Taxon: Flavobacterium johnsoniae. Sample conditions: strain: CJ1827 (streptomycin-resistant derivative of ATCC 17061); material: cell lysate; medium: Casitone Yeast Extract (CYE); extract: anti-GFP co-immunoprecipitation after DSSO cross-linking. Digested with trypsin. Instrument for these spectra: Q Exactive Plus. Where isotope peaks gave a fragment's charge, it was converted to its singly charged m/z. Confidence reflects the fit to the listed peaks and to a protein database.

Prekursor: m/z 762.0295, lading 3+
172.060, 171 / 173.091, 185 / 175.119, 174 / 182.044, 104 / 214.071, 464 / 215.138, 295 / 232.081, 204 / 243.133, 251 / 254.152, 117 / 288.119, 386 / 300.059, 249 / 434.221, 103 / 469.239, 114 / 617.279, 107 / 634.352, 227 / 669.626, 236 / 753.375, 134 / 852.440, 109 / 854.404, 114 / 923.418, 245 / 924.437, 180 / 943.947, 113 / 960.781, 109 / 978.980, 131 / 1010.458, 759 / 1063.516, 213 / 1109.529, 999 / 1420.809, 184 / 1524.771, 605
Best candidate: TADVTVSGSGNSVVSC[Carbamidomethyl]ETSLTGR 0.90
Molecular formula: C90H154N28O39S | Calculated monoisotopic mass: 2283.0649 Da | Mass error: +0.8 ppm | Bond coverage: 7 of 22 | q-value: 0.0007 | Organism: Flavobacterium johnsoniae | Precursor neutral mass: 2283.067 Da
Fragment ions:
y1: 175.119
y6: 634.352
y8: 923.418
y9: 1010.458
y10: 1109.529
b2: 173.091
b3: 288.119
internal-LT: 215.138